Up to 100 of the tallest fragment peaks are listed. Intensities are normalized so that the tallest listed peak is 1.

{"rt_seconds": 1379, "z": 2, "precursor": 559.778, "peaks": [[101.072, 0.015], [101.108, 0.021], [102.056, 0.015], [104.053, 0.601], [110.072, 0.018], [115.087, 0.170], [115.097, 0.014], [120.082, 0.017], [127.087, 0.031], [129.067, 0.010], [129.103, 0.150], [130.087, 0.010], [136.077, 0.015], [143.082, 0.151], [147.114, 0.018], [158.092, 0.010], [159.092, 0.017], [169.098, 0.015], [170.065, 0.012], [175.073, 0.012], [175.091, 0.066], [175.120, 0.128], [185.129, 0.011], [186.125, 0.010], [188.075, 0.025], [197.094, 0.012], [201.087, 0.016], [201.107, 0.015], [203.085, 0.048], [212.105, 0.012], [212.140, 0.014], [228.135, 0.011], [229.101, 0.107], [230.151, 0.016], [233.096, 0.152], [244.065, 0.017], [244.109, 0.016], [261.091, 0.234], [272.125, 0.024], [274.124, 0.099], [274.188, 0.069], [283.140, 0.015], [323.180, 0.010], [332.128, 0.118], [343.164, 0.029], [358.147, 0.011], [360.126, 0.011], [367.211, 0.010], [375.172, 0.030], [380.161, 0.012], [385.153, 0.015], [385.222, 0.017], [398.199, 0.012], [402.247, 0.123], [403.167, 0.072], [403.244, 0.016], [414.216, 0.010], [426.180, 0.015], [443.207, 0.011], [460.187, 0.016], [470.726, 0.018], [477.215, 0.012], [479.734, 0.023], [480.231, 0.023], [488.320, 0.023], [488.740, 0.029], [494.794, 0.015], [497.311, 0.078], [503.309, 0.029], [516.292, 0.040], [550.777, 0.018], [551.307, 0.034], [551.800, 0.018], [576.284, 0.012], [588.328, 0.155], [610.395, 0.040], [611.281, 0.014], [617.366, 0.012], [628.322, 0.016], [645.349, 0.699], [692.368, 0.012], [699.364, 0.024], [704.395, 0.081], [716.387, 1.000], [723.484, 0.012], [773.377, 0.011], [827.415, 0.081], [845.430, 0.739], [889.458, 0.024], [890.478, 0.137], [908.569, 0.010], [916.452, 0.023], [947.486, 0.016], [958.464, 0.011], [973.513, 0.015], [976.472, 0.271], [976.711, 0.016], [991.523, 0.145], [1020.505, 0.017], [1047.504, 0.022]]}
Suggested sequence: unknown
Neutral mass: 1117.541 Da

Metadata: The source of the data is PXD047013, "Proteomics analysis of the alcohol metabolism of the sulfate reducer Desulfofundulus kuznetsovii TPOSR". The sample was sourced from Desulfofundulus sp. TPOSR. The sample: strain: TPOSR (DSM 110707); genome: GCF_011393055.1; material: cells; treatment: lactate (20 mM) as electron donor; time: mid-exponential phase. The digestion used trypsin. Run on Orbitrap Exploris 480, fragmented with HCD.